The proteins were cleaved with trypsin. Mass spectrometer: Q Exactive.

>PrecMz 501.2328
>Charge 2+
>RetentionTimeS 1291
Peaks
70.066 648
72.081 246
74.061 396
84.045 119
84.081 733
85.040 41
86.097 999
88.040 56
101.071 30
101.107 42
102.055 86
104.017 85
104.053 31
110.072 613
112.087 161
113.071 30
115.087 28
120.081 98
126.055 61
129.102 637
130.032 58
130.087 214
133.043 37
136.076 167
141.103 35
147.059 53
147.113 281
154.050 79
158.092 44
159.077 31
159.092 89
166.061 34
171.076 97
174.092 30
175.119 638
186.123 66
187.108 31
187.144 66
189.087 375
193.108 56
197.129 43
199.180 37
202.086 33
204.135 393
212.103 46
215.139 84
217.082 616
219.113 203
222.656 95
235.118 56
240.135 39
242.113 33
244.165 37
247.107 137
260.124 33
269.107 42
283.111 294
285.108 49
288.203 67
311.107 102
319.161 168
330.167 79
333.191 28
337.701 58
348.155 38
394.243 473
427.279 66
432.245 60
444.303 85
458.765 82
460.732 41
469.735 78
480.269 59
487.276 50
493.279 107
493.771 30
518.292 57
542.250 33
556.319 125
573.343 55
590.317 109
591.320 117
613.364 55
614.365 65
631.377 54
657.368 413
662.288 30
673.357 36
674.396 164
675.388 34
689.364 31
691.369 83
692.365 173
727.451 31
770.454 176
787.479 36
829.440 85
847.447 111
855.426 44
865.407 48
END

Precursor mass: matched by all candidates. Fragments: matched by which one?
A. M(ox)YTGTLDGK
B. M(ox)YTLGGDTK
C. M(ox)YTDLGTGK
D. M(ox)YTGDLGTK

A, peptide M(ox)YTGTLDGK. Ion matches (b and y): 7 for A, 4 for B, 5 for C and 4 for D.

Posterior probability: 99%
What each peak is:
74.061,Imm-T
84.081,Imm-K-NH3
86.097,Imm-L/I
88.040,Imm-D
101.107,Imm-K
104.053,Imm-M
129.102,y(1)-H2O+
130.087,y(1)-NH3+
136.076,Imm-Y
147.113,y(1)+
186.123,y(2)-H2O+
187.108,y(2)-NH3+
204.135,y(2)+
242.113,internal-TGT-H2O
247.107,b(2)-CH4SO+
260.124,internal-TGT
283.111,a(2)+
311.107,b(2)+
319.161,y(3)+
330.167,internal-TLD
348.155,b(3)-CH4SO+
432.245,y(4)+
590.317,y(6)+
673.357,y(7)-H2O+
691.369,y(7)+